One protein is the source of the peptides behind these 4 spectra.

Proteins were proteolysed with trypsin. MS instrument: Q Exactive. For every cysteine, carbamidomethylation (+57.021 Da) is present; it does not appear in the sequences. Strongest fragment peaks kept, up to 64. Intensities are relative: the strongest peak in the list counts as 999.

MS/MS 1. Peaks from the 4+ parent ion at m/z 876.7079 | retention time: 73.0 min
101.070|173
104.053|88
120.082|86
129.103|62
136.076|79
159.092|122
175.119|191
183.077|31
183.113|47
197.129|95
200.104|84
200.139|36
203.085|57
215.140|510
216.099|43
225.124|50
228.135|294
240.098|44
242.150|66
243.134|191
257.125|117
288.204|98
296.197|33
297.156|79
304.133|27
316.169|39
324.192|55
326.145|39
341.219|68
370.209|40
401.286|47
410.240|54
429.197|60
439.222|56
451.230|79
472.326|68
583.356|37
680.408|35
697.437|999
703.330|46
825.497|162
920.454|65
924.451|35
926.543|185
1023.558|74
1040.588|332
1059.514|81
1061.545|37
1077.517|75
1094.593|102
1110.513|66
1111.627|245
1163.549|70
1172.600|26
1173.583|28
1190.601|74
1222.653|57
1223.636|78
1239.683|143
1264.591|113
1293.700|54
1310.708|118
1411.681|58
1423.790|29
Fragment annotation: 175.119 (y1 +R), 288.204 (y2 +L), 401.286 (y3 +I), 472.326 (y4 +A), 697.437 (y6 +PQ), 825.497 (y7 +Q), 926.543 (y8 +T), 1040.588 (y9 +N), 1111.627 (y10 +A), 1239.683 (y11 +Q), 1310.708 (y12 +A), 1423.790 (y13 +L), 243.134 (b2 +EI), 1077.517 (b9), 1190.601 (b10 +I), 583.356 (y5-NH3), 680.408 (y6-NH3), 1023.558 (y9-NH3), 1094.593 (y10-NH3), 1222.653 (y11-NH3), 1293.700 (y12-NH3), 225.124 (b2-H2O), 324.192 (b3-H2O), 439.222 (b4-H2O), 703.330 (b6-H2O), 1059.514 (b9-H2O), 1172.600 (b10-H2O), 1173.583 (b10-NH3), 215.140 (a2), 200.104 (internal AQ), 200.139 (internal NI-CO), 203.085 (internal MA), 216.099 (internal QS), 228.135 (internal NI), 242.150 (internal LQ), 257.125 (internal QQ), 297.156 (internal PQA), 304.133 (internal TMA), 316.169 (internal AML), 341.219 (internal NIL), 370.209 (internal LQQ), 410.240 (internal PQAI), 101.070 (Imm-Q), 104.053 (Imm-M), 136.076 (Imm-Y)
Putative peptide: EIVDYTKNNILQQSTMAMLAQANTQPQAILR
ID confidence: confident

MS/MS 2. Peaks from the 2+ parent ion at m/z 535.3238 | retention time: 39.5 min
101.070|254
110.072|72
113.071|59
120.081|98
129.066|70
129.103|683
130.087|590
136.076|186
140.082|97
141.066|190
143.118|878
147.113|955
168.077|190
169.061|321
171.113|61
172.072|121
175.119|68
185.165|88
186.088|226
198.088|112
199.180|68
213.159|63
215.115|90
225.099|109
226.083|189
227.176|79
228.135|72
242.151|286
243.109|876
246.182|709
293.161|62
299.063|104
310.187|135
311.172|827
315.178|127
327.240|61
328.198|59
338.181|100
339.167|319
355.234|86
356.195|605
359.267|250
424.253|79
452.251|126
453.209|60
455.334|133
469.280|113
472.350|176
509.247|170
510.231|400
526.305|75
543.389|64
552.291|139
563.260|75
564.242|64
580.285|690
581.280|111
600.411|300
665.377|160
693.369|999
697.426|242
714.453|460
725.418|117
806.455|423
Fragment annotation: 147.113 (y1 +K), 246.182 (y2 +V), 359.267 (y3 +I), 472.350 (y4 +L), 543.389 (y5 +A), 600.411 (y6 +G), 714.453 (y7 +N), 186.088 (b2 +QG), 243.109 (b3 +G), 356.195 (b4 +I), 129.103 (y1-H2O), 130.087 (y1-NH3), 697.426 (y7-NH3), 168.077 (b2-H2O), 169.061 (b2-NH3), 225.099 (b3-H2O), 226.083 (b3-NH3), 338.181 (b4-H2O), 339.167 (b4-NH3), 453.209 (b5-NH3), 509.247 (b6-H2O), 510.231 (b6-NH3), 580.285 (b7-H2O), 693.369 (b8-H2O), 806.455 (b9-H2O), 101.070 (a1), 215.115 (a3), 328.198 (a4), 129.066 (internal GA), 143.118 (internal GI-CO), 171.113 (internal GI), 172.072 (internal NG), 185.165 (internal IV-CO), 199.180 (internal LI-CO), 213.159 (internal IV), 227.176 (internal LI), 228.135 (internal IN), 242.151 (internal GAL), 355.234 (internal GALI)
Putative peptide: QGGINGALIVK
ID confidence: confident

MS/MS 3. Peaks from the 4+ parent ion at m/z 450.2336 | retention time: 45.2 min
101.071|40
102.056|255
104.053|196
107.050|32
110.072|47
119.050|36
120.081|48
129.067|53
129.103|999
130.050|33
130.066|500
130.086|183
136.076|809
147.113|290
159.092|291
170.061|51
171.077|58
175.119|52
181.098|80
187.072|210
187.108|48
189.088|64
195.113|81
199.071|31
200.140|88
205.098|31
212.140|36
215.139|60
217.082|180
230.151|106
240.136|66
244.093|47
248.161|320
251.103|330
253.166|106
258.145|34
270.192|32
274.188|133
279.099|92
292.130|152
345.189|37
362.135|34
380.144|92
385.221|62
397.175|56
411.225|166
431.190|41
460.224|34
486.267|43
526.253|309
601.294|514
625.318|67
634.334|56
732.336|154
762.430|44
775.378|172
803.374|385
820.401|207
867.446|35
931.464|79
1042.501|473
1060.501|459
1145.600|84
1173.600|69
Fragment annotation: 147.113 (y1 +K), 248.161 (y2 +T), 411.225 (y3 +Y), 526.253 (y4 +D), 625.318 (y5 +V), 867.446 (y7 +EI), 270.192 (b2 +IR), 385.221 (b3 +D), 486.267 (b4 +T), 601.294 (b5 +D), 732.336 (b6 +M), 803.374 (b7 +A), 931.464 (b8 +K), 1060.501 (b9 +E), 1173.600 (b10 +I), 129.103 (y1-H2O), 130.086 (y1-NH3), 230.151 (y2-H2O), 253.166 (b2-NH3), 1042.501 (b9-H2O), 775.378 (a7), 1145.600 (a10), 189.088 (internal DT-CO), 199.071 (internal DT-H2O), 200.140 (internal AK), 217.082 (internal DT), 240.136 (internal KE-H2O), 251.103 (internal DY-CO), 258.145 (internal KE), 279.099 (internal DY), 362.135 (internal DYT-H2O), 380.144 (internal DYT), 460.224 (internal MAKE), 102.056 (Imm-E), 104.053 (Imm-M), 136.076 (Imm-Y)
Putative peptide: IRDTDMAKEIVDYTK
ID confidence: confident

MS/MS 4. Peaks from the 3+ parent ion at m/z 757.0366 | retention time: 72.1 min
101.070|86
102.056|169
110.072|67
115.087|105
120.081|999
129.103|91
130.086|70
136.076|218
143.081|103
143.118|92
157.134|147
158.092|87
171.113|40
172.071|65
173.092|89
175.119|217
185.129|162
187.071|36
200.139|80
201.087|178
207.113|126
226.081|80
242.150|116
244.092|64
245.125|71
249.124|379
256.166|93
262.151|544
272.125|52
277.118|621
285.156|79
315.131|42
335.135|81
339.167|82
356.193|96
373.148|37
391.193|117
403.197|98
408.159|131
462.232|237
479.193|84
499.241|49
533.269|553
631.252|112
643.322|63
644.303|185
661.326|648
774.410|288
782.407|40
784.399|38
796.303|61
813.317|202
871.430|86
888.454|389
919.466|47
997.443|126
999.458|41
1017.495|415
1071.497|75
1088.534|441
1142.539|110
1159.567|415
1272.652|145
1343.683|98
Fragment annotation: 175.119 (y1 +R), 262.151 (y2 +S), 391.193 (y3 +E), 462.232 (y4 +A), 533.269 (y5 +A), 661.326 (y6 +Q), 774.410 (y7 +L), 888.454 (y8 +N), 1017.495 (y9 +E), 1088.534 (y10 +A), 1159.567 (y11 +A), 1272.652 (y12 +I), 1343.683 (y13 +A), 277.118 (b2 +FE), 408.159 (b3 +M), 479.193 (b4 +A), 813.317 (b7 +YNG), 997.443 (b9 +IA), 158.092 (y1-NH3), 245.125 (y2-NH3), 643.322 (y6-H2O), 644.303 (y6-NH3), 871.430 (y8-NH3), 1071.497 (y10-NH3), 1142.539 (y11-NH3), 796.303 (b7-NH3), 249.124 (a2), 115.087 (internal AA-CO), 143.081 (internal AA), 143.118 (internal GI-CO), 157.134 (internal IA-CO), 171.113 (internal GI), 172.071 (internal NG), 173.092 (internal AE-CO), 185.129 (internal IA), 201.087 (internal AE), 226.081 (internal EN-H2O), 242.150 (internal LQ), 244.092 (internal EN), 256.166 (internal AIA), 272.125 (internal AAE), 285.156 (internal NGI), 315.131 (internal AEN), 335.135 (internal YNG), 356.193 (internal NLQ), 101.070 (Imm-Q), 102.056 (Imm-E), 120.081 (Imm-F), 136.076 (Imm-Y)
Putative peptide: FEMAYNGIAIAAENLQAAESR
ID confidence: confident

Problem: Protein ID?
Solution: Flagellin (flaB, A0A0B7GXE1, Treponema phagedenis).

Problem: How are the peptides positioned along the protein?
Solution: QGGINGALIVK (15-25), FEMAYNGIAIAAENLQAAESR (223-243), IRDTDMAKEIVDYTK (244-258), EIVDYTKNNILQQSTMAMLAQANTQPQAILR (252-282).

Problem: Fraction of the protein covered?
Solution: 25%, that is 71 of 285 residues.